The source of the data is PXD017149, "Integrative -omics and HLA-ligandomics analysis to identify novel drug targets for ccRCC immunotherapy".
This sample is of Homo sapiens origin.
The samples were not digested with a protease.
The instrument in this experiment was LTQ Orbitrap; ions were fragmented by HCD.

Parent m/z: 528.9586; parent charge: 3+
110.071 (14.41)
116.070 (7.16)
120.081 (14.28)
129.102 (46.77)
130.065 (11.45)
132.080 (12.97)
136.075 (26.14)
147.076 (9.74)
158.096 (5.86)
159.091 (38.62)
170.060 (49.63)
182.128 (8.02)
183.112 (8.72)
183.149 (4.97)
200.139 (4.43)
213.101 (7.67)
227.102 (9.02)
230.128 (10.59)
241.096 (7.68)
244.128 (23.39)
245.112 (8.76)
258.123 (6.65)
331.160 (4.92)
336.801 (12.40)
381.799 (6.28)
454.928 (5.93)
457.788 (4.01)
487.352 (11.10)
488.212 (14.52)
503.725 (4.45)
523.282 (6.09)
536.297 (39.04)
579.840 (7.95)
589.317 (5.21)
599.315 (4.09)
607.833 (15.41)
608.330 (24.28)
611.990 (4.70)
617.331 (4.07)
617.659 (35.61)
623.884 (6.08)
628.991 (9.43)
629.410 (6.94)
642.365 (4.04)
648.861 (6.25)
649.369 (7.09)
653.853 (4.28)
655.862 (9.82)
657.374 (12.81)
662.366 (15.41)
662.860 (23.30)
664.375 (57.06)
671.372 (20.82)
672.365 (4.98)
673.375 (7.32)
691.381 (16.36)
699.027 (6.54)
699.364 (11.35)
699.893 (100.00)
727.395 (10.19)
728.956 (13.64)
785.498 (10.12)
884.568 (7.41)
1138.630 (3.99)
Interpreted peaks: y1 147.076 | imm(W) 159.091 | y2-NH3 227.102 | a2 230.128 | y2 244.128 | b2 258.123 | y3 331.160 | parent-NH3^3 523.282 | y11-NH3^2 599.315 | y11^2 607.833 | y12-NH3^2 655.862 | b12-H2O^2 662.366 | b12-NH3^2 662.860 | y12^2 664.375 | b12^2 671.372 | y13-NH3^2 691.381 | y13^2 699.893
Peptide: WALTQRTARAVSPQ (confidence 99%)
PTMs: none; Precursor error: +0.5 ppm; Matched intensity: 40%; Backbone bonds with an ion: 6 of 13; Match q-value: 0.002; Protein: Leukocyte-associated immunoglobulin-like receptor 1 (LAIR1, Q6GTX8); Position in protein: 257-270; Taxon: Homo sapiens; Neutral mass: 1583.854 Da